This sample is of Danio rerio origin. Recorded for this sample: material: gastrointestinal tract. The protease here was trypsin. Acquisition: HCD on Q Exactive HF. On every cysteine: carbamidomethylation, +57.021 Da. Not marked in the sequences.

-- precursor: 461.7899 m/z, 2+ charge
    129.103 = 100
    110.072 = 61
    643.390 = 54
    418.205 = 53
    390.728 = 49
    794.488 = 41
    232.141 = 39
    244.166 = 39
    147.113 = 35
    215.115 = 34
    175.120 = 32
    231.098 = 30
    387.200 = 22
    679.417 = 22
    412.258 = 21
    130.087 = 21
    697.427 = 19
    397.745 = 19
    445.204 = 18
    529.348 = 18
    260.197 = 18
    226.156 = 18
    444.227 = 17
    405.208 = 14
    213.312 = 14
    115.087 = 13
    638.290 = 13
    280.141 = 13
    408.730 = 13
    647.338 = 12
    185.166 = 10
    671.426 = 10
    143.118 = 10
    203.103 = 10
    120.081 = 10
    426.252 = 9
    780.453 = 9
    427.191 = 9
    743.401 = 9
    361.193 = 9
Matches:
1) KPTALPAPK 99%
Formula: C43H75N11O11; Error: +0.5 ppm; Explained intensity: 35%; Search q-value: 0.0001; Protein: MOB kinase activator 3A (mob3a, Q7ZW91); Position in protein: 108-116
Interpreted peaks: 129.103 y1-18, 130.087 y1-17, 147.113 y1, 226.156 b2, 244.166 y2, 397.745 y8(2+), 412.258 y4, 679.417 b7, 697.427 y7, 794.488 y8